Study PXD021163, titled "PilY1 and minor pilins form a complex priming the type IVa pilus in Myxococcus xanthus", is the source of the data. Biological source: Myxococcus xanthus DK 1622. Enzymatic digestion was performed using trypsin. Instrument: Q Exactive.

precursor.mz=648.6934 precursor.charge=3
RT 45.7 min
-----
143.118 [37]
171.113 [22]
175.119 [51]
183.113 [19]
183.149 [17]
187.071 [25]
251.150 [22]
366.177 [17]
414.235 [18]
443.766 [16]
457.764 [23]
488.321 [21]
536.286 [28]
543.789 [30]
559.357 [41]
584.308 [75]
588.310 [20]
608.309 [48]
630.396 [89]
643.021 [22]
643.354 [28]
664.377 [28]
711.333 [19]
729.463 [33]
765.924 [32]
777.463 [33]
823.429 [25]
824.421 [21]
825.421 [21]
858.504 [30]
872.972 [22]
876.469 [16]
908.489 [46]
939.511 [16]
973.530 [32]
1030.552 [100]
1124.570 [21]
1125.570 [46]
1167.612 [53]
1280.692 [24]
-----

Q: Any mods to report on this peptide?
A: Modifications to report: none.

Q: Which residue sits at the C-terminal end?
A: R, arginine.

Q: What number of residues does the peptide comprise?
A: The peptide is 18 residues long.

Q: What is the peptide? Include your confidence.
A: KAVDHLIHGDEVAATLVR
Confidence: firm

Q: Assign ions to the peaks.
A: internal AV-CO 143.12, internal AV 171.11, y1 175.12, b2-NH3 183.11, internal HL 251.15, internal DHL 366.18, b4 414.24, b8 2+ 457.76, y4 488.32, b10 2+ 543.79, y5 559.36, y11 2+ 584.31, b11 2+ 608.31, y6 630.40, p-NH3 3+ 643.02, p-NH3 3+ isotope 643.35, b6 664.38, y7 729.46, y14 2+ 765.92, b7 777.46, y15 2+ 823.43, y8 858.50, y16 2+ 872.97, b17-H2O 2+ 876.47, y17 2+ 908.49, y9 973.53, y10 1030.55, y11 1167.61, y12 1280.69